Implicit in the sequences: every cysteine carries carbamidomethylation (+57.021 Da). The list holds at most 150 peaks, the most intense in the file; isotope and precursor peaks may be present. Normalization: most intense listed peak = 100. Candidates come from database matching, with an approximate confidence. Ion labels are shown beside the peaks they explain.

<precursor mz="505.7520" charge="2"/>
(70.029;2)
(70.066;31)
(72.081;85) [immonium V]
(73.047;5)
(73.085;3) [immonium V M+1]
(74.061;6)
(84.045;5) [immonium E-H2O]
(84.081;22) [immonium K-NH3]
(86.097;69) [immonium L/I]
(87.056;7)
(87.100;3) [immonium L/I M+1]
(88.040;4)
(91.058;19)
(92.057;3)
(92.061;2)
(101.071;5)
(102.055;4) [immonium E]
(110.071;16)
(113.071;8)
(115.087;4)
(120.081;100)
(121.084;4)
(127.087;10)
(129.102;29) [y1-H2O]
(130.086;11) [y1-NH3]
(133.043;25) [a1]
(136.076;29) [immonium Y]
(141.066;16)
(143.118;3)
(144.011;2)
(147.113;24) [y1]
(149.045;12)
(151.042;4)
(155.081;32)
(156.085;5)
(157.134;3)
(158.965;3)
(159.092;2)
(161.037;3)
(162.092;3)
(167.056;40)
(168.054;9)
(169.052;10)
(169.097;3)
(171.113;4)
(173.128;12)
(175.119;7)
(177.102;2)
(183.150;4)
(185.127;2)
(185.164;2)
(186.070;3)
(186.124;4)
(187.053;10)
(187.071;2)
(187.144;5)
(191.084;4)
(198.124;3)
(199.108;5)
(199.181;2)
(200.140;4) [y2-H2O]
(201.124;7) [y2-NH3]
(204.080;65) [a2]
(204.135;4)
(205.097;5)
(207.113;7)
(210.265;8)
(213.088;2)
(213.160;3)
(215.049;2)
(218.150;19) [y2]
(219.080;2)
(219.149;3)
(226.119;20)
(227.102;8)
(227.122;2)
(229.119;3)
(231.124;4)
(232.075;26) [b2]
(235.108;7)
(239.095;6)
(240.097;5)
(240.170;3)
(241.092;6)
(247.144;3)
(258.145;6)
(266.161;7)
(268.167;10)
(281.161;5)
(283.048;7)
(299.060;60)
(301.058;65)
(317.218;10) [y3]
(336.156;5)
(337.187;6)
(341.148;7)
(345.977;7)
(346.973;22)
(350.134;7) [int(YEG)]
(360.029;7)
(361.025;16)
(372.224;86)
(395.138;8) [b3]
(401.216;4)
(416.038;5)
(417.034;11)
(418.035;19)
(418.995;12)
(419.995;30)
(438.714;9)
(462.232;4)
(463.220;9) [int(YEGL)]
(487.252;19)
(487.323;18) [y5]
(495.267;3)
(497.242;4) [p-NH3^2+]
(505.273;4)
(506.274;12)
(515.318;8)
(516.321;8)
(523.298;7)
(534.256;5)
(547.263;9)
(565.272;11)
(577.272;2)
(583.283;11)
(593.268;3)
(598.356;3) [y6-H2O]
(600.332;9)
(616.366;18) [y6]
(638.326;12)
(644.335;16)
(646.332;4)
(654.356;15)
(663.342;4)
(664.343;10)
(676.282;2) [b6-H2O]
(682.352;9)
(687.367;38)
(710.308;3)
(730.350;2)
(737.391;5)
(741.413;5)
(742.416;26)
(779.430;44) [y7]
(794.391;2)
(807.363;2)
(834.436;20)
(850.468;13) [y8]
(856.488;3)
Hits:
1. CAYEGLVAK	0.99
Molecular formula: C44H71N11O14S
Theoretical neutral mass: 1009.4903 Da
Error: -0.8 ppm
Matched intensity: 31%
Bond coverage: 7 of 8
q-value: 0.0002

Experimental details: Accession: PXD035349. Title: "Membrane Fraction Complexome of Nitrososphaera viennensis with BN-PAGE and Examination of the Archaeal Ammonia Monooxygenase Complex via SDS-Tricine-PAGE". Derived from Nitrososphaera viennensis EN76. The study characterises the membrane protein complexes of the ammonia-oxidizing archaeon Nitrososphaera viennensis to determine the subunit composition of the ammonia monooxygenase (AMO) complex. Membrane proteins from bioreactor-grown cells were separated by blue native PAGE, and gel bands were analysed by proteomics. The main AMO band was further resolved by SDS-Tricine-PAGE, and an AmoC band was digested with trypsin, chymotrypsin or GluC to distinguish AmoC homologs. Sample conditions: strain: EN76; material: membrane fraction; medium: freshwater medium with ammonium chloride and pyruvate; setting: continuous bioreactor culture; extract: n-dodecyl-beta-D-maltoside solubilised membrane proteins, gel bands. The proteins had been digested by trypsin. What were the spectra measured on? Q Exactive HF. Multiply charged fragments may be listed at their singly charged m/z, since the data were charge-deconvoluted.